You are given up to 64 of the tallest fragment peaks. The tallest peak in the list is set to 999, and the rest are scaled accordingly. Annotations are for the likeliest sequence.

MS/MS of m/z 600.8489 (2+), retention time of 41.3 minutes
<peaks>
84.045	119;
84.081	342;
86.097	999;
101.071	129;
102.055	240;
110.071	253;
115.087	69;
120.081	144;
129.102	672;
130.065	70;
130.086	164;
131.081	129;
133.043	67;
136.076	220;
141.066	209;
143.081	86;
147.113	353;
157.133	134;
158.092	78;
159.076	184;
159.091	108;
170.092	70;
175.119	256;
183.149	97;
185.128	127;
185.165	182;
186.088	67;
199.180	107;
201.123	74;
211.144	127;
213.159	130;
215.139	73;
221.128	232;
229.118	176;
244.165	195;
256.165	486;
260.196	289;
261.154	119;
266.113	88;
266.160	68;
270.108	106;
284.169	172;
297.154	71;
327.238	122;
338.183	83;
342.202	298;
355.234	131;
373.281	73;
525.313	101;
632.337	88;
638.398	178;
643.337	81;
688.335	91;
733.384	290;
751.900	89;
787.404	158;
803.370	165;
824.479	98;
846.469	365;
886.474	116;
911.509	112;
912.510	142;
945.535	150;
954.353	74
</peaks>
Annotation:
- 147.113: y1 +K
- 261.154: y2 +N
- 632.337: y6
- 733.384: y7 +T
- 846.469: y8 +L
- 945.535: y9 +V
- 143.081: b2 +AA
- 256.165: b3 +L
- 355.234: b4 +V
- 129.102: y1-H2O
- 130.086: y1-NH3
- 115.087: a2
- 327.238: a4
- 84.081: imm K-NH3
- 86.097: imm L/I
Best candidate: AALVLTSNAVNK - 99%
Modified residues: none; Elemental formula: C52H93N15O17; Monoisotopic mass: 1199.6874 Da; Precursor mass error: -3.4 ppm; Intensity explained: 40%; Bond coverage: 7 of 11; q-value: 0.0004
Looks chimeric with: GTESWIQLHK (2+, m/z 599.82): b2 159.076, y2 284.169, y4 525.313, y5 638.398, y6 824.479, y7 911.509

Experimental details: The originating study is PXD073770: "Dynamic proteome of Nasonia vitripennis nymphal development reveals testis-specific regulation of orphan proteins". organism=Nasonia vitripennis. Protease used: trypsin. Data were collected on Q Exactive HF.